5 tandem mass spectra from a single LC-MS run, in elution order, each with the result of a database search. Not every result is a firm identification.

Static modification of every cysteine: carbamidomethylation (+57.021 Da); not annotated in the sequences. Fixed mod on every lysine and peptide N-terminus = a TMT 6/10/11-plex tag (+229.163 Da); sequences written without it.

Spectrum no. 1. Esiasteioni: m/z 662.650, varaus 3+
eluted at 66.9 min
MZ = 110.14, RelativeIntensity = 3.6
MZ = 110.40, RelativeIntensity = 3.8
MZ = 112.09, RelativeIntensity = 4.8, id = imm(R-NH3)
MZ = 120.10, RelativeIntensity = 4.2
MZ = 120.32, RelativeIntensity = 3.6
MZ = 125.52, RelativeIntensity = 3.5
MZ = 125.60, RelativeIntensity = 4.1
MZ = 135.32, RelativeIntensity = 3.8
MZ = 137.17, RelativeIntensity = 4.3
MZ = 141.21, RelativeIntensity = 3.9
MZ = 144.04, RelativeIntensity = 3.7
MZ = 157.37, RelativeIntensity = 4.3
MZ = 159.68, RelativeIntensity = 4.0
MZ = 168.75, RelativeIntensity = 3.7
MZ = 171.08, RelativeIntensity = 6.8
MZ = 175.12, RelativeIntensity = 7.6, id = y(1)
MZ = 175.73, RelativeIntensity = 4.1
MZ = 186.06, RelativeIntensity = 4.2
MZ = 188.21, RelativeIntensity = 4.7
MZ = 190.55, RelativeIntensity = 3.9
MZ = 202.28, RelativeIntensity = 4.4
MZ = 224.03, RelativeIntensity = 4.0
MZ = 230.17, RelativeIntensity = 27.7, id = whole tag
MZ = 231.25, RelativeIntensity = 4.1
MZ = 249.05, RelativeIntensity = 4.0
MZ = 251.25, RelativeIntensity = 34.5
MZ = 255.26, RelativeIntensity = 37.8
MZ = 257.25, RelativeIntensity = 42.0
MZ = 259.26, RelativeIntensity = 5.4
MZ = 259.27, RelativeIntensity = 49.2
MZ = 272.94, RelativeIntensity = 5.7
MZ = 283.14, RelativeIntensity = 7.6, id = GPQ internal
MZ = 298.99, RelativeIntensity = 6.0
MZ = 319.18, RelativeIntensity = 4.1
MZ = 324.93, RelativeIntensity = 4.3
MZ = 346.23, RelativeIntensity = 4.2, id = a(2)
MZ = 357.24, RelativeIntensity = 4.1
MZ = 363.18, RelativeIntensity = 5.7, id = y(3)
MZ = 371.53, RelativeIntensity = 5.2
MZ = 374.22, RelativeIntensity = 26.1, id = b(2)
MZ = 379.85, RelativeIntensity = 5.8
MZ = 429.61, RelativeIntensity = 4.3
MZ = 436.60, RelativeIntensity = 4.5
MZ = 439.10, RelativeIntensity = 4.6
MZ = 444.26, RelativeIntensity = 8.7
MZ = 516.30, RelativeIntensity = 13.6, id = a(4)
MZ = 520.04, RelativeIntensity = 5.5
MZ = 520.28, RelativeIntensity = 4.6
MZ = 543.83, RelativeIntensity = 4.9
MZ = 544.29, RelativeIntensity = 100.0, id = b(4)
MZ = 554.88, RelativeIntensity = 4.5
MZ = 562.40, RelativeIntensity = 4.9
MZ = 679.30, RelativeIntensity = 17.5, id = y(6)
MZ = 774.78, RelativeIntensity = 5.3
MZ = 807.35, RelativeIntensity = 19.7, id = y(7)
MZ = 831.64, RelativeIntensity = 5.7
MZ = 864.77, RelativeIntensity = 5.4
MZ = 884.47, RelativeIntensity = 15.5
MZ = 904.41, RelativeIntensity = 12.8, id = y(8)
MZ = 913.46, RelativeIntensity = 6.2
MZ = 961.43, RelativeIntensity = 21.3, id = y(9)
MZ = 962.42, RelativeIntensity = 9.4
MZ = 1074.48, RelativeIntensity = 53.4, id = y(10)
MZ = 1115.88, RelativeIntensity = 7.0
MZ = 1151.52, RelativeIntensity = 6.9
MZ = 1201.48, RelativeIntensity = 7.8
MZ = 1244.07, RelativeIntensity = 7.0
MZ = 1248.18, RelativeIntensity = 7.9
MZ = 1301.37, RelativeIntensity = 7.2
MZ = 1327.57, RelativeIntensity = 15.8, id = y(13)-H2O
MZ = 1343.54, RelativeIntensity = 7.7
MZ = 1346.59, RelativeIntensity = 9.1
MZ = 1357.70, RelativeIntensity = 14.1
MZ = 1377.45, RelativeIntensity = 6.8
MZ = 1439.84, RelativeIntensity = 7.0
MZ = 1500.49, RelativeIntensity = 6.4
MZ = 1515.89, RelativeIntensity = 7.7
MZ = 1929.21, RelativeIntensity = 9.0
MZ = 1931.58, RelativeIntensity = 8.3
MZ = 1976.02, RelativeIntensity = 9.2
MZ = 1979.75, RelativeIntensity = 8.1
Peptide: GSP[Oxidation]GPP[Oxidation]GTP[Oxidation]GPQGMQGMR
Posterior probability: 70%
Lower-ranked matches: nothing close
Precursor neutral mass: 1984.928 Da

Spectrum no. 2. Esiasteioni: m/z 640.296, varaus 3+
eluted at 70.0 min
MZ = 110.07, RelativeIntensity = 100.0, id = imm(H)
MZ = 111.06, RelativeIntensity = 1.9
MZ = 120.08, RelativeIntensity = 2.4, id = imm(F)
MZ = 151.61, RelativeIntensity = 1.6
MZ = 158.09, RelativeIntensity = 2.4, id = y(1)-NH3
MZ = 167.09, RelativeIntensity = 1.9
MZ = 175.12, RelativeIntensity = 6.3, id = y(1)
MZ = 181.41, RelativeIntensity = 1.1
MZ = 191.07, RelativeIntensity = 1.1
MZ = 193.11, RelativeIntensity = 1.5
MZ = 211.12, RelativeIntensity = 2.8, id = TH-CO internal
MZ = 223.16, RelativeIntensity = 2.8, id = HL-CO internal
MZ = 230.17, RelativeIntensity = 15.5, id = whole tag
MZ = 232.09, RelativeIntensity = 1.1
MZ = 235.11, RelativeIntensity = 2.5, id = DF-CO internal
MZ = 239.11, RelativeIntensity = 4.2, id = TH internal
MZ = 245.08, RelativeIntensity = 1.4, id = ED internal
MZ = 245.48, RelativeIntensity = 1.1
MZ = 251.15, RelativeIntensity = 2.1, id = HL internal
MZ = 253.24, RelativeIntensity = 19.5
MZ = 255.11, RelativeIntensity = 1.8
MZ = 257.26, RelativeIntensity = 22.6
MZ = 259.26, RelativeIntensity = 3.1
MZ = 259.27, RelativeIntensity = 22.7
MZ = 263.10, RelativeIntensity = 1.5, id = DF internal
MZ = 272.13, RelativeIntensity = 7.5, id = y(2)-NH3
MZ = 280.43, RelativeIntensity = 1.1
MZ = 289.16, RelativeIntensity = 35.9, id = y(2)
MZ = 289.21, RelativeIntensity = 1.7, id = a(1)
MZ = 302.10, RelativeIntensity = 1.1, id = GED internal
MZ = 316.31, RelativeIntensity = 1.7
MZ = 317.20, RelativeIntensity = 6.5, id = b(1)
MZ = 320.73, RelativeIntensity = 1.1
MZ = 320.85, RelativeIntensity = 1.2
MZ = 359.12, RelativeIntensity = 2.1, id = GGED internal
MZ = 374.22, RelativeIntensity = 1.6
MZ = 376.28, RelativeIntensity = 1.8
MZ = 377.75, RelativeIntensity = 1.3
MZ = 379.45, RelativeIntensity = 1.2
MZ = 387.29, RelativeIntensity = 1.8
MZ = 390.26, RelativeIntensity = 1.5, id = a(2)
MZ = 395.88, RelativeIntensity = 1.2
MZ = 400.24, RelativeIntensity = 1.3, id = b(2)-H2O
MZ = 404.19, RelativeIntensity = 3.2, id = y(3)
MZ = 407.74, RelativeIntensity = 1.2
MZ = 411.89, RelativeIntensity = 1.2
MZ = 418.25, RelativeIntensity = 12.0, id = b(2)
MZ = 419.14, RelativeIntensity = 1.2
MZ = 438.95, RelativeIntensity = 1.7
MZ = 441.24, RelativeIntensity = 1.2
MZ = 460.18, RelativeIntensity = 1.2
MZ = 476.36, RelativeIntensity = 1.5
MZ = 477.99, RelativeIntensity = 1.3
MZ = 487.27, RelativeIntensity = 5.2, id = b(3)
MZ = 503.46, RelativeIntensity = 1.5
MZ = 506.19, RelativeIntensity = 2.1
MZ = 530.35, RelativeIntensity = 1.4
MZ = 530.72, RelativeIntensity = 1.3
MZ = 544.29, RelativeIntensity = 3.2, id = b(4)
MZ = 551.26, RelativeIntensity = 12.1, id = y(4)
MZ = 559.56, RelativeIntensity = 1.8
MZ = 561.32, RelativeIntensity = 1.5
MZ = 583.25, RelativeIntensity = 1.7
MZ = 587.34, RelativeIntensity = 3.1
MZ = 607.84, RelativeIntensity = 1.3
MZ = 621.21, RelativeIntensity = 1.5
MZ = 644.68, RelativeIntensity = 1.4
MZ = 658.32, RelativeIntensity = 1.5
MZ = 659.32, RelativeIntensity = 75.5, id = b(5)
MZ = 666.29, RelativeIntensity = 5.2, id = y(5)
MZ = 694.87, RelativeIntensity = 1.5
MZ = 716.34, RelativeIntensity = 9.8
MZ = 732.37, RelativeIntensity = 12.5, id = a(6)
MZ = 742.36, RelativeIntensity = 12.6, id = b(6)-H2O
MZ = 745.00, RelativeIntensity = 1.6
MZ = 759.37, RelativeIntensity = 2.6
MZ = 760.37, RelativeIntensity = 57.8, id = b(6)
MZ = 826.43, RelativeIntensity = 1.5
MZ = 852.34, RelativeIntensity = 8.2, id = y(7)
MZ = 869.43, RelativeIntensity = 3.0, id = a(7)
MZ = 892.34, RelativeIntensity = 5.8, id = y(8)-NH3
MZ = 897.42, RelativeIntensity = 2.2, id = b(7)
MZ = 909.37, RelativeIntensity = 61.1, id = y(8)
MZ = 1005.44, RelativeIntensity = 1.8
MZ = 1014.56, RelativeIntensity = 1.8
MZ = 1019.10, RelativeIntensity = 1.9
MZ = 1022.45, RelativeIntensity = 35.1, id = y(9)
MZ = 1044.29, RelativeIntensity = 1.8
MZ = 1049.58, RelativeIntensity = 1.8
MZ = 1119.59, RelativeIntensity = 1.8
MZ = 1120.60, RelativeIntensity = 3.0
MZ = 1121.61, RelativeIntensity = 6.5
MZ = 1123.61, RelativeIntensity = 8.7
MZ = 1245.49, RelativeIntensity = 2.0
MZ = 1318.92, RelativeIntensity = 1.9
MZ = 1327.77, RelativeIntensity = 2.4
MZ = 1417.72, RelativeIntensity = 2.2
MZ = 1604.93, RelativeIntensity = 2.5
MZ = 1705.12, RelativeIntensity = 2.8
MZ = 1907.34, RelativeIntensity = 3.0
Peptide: STS[Dehydrated]GDTHLGGEDFDNR
Posterior probability: 80%
Lower-ranked matches: STSGD[Dehydrated]THLGGEDFDNR 5%
Precursor neutral mass: 1917.866 Da

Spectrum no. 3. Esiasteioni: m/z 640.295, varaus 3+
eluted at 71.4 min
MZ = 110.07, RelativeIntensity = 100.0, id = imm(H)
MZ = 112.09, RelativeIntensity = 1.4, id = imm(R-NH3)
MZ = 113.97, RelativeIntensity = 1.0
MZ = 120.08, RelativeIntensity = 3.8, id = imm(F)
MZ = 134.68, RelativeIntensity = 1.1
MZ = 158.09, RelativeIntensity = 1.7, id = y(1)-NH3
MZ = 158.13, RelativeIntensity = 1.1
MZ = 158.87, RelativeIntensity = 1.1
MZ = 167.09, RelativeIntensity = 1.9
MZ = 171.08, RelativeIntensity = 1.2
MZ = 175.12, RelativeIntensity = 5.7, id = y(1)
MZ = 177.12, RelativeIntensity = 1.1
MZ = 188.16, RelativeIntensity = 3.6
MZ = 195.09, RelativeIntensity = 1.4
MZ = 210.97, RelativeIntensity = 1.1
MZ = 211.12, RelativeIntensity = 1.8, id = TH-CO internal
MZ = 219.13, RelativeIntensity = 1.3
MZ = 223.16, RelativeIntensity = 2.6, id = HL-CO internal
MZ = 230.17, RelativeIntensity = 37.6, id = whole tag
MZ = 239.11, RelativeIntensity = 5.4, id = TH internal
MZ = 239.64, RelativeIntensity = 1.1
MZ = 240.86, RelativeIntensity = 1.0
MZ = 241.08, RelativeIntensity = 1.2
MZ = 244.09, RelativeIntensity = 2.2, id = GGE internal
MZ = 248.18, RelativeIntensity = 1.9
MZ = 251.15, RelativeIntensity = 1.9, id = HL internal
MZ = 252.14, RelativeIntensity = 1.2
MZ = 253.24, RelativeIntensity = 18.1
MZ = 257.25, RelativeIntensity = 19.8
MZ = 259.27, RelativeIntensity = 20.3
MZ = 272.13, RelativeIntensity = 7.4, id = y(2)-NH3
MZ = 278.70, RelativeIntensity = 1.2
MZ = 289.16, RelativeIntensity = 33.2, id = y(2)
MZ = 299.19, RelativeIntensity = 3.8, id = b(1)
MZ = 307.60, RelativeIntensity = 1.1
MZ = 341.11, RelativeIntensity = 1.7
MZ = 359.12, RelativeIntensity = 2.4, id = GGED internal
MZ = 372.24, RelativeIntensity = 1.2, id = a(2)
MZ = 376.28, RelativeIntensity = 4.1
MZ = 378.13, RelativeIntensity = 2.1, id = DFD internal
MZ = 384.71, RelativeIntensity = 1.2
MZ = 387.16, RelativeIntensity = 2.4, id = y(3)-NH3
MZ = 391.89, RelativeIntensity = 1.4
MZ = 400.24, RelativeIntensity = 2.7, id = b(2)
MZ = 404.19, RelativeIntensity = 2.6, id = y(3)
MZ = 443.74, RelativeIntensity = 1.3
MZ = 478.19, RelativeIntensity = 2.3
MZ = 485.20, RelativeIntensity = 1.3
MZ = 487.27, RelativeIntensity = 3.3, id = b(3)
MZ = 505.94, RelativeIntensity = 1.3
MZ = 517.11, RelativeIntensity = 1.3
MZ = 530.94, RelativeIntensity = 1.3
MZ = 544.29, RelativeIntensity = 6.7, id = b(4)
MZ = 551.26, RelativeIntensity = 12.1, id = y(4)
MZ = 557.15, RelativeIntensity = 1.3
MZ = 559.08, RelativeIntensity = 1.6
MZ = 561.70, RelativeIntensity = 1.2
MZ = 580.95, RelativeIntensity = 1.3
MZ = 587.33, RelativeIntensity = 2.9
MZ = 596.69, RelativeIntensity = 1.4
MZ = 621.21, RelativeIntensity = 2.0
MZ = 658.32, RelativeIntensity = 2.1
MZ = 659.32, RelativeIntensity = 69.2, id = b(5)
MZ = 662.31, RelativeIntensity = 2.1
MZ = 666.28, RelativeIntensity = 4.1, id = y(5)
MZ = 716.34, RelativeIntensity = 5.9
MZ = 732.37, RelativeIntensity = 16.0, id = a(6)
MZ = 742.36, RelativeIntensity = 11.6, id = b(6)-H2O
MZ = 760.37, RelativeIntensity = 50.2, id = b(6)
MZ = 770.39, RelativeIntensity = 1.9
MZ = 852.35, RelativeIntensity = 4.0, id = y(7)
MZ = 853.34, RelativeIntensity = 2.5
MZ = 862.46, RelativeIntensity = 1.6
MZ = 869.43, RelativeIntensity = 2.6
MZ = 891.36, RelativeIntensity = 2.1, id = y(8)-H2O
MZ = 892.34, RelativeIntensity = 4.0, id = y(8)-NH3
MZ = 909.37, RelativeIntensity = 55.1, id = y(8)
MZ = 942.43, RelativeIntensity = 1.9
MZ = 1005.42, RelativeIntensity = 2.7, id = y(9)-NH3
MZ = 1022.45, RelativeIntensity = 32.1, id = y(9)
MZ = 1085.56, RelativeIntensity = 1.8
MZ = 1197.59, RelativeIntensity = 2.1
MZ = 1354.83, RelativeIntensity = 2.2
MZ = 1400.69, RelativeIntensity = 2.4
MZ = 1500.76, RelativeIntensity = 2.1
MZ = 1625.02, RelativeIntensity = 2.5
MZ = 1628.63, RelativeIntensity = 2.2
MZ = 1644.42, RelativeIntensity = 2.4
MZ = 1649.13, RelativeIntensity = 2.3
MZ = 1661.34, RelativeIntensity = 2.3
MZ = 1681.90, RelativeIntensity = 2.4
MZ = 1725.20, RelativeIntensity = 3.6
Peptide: S[Dehydrated]TSGDTHLGGEDFDNR
Posterior probability: 60%
Lower-ranked matches: STS[Dehydrated]GDTHLGGEDFDNR 15%; ST[Dehydrated]SGDTHLGGEDFDNR 15%
Precursor neutral mass: 1917.863 Da

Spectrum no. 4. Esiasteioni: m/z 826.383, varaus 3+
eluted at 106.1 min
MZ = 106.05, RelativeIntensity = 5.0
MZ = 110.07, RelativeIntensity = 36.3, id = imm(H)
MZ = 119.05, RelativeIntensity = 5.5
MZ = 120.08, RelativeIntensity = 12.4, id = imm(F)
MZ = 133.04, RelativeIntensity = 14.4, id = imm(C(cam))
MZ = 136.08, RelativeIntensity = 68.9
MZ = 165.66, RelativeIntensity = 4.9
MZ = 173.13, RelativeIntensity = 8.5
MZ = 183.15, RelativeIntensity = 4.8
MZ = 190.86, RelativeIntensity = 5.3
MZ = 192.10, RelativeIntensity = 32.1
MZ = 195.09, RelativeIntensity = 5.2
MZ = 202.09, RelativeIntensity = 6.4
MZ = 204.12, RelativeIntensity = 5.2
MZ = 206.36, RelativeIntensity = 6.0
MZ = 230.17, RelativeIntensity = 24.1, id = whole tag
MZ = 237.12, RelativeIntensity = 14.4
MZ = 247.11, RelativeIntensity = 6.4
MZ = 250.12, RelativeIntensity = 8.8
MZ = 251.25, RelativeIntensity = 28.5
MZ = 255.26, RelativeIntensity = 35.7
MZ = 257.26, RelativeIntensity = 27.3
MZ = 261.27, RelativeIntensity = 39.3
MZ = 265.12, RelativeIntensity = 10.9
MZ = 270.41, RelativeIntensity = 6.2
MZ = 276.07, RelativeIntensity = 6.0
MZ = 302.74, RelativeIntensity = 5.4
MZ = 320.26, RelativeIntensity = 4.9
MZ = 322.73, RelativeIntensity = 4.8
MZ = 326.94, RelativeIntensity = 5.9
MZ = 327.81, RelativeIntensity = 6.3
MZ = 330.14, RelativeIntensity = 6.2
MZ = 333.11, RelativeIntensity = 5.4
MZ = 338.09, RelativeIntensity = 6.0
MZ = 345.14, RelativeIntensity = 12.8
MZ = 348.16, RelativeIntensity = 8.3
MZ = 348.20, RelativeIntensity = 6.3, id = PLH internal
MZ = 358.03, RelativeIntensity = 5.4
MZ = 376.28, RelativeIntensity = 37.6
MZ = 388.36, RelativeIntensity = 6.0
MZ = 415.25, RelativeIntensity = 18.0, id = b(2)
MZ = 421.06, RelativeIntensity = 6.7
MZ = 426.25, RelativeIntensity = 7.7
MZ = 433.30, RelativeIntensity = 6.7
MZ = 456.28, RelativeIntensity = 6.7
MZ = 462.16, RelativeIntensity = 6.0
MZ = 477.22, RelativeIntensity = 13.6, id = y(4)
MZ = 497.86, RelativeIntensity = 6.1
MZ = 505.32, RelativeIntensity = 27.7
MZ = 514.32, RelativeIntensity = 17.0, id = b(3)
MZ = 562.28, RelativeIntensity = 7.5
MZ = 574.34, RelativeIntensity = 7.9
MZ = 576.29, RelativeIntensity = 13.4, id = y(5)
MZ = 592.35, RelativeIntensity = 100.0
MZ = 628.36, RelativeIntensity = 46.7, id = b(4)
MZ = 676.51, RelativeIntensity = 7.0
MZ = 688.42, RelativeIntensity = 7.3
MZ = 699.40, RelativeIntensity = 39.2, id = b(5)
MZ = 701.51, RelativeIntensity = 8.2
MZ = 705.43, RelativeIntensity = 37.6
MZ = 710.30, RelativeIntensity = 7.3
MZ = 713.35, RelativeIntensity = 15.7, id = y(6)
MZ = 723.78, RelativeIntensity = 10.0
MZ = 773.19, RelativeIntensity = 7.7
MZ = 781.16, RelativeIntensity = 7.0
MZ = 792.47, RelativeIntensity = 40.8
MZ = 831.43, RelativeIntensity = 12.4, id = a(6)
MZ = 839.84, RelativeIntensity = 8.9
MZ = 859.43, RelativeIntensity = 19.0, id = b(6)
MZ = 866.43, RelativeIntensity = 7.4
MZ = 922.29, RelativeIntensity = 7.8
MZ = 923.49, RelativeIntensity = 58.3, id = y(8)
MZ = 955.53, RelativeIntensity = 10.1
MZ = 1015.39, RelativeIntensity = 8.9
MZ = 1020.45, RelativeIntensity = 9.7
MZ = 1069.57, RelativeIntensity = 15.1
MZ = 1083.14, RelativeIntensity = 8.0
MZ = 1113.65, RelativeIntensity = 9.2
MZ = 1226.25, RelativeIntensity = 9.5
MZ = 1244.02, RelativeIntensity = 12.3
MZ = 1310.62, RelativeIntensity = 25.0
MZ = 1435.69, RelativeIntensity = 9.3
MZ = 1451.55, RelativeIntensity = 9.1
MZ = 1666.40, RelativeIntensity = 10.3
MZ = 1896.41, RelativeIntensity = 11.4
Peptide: ANVNACCFDGN[Deamidated]TPLHVACAR
Posterior probability: 70%
Lower-ranked matches: ANVNACCFDGNTPLHVACAR isolated at M+1 20%
Precursor neutral mass: 2476.127 Da

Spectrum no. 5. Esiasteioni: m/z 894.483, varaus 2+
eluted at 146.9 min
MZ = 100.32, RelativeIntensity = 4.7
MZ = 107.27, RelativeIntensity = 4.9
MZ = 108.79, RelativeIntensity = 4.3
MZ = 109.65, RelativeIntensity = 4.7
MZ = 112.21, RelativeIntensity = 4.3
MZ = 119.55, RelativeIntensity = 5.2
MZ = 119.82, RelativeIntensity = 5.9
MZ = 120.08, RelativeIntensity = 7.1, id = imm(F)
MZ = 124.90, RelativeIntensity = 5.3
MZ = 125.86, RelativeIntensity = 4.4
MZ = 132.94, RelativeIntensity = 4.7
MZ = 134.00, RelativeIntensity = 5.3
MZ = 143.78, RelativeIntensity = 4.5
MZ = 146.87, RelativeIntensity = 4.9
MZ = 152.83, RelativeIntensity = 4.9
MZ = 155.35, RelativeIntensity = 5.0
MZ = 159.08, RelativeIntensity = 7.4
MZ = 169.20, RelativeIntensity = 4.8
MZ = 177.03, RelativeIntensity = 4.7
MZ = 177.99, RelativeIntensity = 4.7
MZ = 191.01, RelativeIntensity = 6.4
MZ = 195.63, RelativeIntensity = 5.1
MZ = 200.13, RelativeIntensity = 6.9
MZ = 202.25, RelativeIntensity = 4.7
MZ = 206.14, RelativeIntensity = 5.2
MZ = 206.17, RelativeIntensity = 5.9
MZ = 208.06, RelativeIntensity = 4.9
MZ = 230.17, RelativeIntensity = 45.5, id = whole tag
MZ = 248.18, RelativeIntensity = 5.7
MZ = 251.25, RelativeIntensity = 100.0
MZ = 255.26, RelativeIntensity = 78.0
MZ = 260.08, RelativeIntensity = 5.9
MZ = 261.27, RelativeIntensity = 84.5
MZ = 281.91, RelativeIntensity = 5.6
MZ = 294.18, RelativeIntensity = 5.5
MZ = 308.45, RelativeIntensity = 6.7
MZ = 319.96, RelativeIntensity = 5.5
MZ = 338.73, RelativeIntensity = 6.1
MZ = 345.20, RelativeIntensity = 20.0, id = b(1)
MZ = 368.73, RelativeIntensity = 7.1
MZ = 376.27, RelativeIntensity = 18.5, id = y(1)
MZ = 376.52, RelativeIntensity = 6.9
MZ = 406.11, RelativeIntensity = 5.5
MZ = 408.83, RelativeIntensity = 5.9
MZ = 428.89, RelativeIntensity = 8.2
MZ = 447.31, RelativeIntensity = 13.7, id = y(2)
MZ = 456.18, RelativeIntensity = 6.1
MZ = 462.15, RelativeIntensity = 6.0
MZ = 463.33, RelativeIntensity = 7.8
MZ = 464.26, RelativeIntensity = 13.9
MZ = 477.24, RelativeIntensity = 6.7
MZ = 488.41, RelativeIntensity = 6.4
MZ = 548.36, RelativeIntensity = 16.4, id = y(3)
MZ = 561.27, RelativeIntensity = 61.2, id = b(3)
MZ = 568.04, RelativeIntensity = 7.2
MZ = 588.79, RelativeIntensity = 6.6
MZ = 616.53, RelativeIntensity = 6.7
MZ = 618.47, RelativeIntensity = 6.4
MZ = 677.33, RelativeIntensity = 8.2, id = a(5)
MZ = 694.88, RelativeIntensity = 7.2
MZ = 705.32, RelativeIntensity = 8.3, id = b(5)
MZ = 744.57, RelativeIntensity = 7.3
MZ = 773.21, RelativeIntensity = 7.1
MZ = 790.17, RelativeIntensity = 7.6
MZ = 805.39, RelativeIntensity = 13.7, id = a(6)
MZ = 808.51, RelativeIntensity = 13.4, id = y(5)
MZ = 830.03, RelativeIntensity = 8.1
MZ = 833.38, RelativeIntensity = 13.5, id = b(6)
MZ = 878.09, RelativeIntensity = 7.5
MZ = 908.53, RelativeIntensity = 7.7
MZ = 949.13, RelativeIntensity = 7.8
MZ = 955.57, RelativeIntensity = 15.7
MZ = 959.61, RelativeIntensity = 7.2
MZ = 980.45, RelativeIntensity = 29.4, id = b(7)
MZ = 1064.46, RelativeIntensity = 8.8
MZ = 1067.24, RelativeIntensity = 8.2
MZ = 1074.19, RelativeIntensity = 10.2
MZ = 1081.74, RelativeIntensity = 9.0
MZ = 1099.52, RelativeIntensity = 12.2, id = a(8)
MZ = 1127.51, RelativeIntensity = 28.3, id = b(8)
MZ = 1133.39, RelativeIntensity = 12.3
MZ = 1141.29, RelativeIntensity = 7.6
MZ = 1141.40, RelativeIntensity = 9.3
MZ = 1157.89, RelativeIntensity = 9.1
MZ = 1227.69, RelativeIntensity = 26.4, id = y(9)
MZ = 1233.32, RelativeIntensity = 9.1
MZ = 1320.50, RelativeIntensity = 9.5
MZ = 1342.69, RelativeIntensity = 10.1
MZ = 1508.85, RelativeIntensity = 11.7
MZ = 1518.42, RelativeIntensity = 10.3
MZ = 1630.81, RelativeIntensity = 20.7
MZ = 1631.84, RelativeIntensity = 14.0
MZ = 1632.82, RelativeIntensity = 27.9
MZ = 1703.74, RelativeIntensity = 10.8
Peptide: DTN[Deamidated]GSQFFITAK
Posterior probability: 98%
Lower-ranked matches: nothing close
Modified residues: deamidation on N3
Matched intensity: 29%
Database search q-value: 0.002
Source protein: Peptidyl-prolyl cis-trans isomerase (MGAL_10B044806, A0A8B6FTW5)
Residues: 133-144
Precursor neutral mass: 1786.951 Da
Order not fixed by the main ion series: T2-N3, G4-S5

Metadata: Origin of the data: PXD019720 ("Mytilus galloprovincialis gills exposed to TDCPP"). Species of origin: Mytilus galloprovincialis. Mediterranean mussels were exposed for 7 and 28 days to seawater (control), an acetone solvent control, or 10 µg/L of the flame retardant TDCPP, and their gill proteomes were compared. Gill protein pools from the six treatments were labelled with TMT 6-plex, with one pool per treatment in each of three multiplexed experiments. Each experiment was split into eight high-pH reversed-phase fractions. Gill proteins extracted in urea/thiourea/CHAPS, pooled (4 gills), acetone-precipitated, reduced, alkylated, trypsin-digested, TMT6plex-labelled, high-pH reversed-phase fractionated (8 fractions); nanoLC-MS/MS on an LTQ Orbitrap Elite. Recorded for this sample: run type: fraction series; material: gills; mixed conditions: control, solvent control (acetone) and TDCPP 10 µg/L at 7 and 28 days; extract: high pH reversed-phase peptide fraction; fraction: fraction 5. Peptides were produced with trypsin as the protease. Instrument used: LTQ Orbitrap Elite.